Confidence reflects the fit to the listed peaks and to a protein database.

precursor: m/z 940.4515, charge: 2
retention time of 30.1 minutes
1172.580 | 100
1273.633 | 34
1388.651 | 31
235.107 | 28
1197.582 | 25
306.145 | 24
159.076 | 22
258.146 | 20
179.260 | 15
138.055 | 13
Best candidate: SAFSVDTPEQC[Carbamidomethyl]QAALQK
Estimated probability: 90%
Not ruled out: -
Modified residues: carbamidomethylation on C11
Molecular formula: C79H126N22O29S
Precursor mass error: +5.5 ppm
Matched intensity: 83%
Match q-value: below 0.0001
Protein's organism: Mus musculus
Observed mass: 1878.888 Da
Order not shown by the fragments: S1-A2, S4-V5, P8-K17
Ion assignments:
ion	m/z
b2	159.08
FS internal	235.11
y2-NH3	258.15
b3	306.15
y10	1172.58
y11	1273.63
y12	1388.65

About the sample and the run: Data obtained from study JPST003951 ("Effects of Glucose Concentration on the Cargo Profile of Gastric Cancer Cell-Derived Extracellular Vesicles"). Sample source (organism): Mus musculus. The study asks how glucose availability shapes the cargo of extracellular vesicles released by gastric cancer cells. GAN-KP mouse gastric cancer cells were cultured in normal glucose, high glucose or long-term high glucose (a model of chronic diabetes), and EVs from the conditioned media were profiled by proteomics and transcriptomics. Experimental condition: strain: GAN-KP gastric cancer cells; material: extracellular vesicles from conditioned medium. Cleaved with trypsin. Spectra were acquired on Q Exactive.